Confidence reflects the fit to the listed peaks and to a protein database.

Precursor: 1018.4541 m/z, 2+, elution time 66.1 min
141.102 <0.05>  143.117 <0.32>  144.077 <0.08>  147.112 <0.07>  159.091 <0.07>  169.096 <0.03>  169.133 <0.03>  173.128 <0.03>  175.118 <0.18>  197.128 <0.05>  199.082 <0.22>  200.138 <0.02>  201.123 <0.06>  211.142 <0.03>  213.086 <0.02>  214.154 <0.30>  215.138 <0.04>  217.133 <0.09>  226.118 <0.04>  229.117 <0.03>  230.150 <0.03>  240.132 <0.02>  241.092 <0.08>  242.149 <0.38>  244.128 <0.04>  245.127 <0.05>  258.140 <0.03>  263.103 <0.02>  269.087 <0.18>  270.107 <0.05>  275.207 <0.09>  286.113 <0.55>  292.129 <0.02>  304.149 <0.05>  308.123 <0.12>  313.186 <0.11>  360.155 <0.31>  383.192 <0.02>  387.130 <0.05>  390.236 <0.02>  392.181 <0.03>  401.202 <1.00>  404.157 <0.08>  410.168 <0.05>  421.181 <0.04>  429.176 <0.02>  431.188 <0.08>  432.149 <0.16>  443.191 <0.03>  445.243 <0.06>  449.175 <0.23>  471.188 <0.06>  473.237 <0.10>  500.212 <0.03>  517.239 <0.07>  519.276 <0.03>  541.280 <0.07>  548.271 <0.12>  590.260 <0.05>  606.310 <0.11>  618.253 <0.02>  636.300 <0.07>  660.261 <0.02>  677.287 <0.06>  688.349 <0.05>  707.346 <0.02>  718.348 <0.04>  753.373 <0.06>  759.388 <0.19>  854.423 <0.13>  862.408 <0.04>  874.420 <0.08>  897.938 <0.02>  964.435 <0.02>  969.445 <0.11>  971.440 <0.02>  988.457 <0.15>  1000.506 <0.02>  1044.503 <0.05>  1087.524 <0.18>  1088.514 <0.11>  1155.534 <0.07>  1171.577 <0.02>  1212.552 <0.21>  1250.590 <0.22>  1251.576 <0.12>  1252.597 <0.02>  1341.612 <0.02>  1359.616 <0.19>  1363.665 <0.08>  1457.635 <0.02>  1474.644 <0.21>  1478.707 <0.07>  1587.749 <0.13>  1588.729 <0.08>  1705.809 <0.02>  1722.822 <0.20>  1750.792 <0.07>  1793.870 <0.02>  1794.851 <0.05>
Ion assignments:
y1 +K	147.112
y2 +K	275.207
y3 +D	390.236
y4 +E	519.276
y5 +S	606.310
y6 +F	753.373
y7 +T	854.423
y8 +D	969.445
y9 +W	1155.534
y10 +G	1212.552
y11 +F	1359.616
y12 +D	1474.644
y13 +L	1587.749
y14 +Y	1750.792
b2 +(+57.02)-NN	286.113
b3 +Y	449.175
b5 +LD	677.287
y11-18	1341.612
y12-17	1457.635
b2-17	269.087
b3-17	432.149
b5-17	660.261
a1	144.077
a3	421.181
int YLD	392.181
imm. W	159.091
Hits:
1) (+57.02)-NNYLDFGWDTFSEDKK 60%

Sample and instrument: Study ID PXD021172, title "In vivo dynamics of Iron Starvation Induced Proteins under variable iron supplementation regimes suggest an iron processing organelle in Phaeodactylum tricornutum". The analysed material came from Phaeodactylum tricornutum. Conditions of this sample: material: cells. The protease used was trypsin. Measurements were performed with Q Exactive Plus as the instrument.